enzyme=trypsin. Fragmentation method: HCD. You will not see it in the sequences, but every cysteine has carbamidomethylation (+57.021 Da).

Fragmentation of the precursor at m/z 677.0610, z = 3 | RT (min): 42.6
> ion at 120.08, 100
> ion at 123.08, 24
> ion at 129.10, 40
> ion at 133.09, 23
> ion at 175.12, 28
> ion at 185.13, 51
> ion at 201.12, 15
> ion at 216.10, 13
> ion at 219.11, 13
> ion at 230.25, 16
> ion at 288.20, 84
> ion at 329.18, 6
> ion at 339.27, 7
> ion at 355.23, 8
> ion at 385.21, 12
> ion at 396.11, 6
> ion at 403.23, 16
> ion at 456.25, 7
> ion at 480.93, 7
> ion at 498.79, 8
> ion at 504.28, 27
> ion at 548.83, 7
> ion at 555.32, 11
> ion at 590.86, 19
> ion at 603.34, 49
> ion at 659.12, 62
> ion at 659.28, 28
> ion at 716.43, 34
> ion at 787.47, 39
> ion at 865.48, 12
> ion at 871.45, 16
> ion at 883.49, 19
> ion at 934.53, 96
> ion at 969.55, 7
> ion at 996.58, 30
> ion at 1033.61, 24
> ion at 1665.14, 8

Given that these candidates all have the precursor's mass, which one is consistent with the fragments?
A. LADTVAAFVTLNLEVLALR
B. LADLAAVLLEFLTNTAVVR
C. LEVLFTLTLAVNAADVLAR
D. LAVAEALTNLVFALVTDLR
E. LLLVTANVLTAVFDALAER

Choose D, LAVAEALTNLVFALVTDLR.

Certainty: high, 99%
Explained peaks:
m/z 120.08: F immonium
m/z 175.12: y1
m/z 185.13: b2
m/z 201.12: int(VT)
m/z 216.10: int(TN)
m/z 219.11: int(FA)
m/z 288.20: y2
m/z 329.18: int(LTN)
m/z 355.23: b4
m/z 385.21: int(AEAL)
m/z 403.23: y3
m/z 504.28: y4
m/z 555.32: b6
m/z 603.34: y5
m/z 716.43: y6
m/z 787.47: y7
m/z 865.48: b9-H2O
m/z 883.49: b9
m/z 934.53: y8
m/z 996.58: b10
m/z 1033.61: y9